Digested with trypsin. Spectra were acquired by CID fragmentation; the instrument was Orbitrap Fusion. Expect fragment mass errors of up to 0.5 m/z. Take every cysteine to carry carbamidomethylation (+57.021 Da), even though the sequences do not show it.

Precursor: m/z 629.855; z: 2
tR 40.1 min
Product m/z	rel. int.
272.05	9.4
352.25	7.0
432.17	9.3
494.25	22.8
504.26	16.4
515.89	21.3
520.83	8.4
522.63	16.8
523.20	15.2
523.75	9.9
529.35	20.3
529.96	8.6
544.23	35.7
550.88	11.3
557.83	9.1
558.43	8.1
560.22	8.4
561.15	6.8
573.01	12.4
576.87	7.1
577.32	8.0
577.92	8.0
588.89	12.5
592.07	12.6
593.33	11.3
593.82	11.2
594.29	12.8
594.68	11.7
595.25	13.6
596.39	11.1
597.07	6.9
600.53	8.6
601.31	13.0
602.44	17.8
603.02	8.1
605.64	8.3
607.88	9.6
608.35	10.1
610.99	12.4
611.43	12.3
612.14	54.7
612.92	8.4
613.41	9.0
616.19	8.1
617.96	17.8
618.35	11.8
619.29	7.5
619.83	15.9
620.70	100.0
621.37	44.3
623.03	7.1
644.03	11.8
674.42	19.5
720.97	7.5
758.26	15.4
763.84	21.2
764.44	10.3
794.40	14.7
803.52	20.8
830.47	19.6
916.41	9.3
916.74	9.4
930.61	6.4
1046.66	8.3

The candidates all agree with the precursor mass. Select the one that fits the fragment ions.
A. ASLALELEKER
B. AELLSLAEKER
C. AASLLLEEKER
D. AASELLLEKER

Option A, ASLALELEKER.

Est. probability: 99%
Fragment ions: 432.17 = y3, 674.42 = y5, 803.52 = y6, 916.41 = y7, 494.25 = y8 2+, 550.88 = y9 2+, 594.29 = y10 2+, 272.05 = b3, 544.23 = y4-NH3, 620.70 = prec-H2O 2+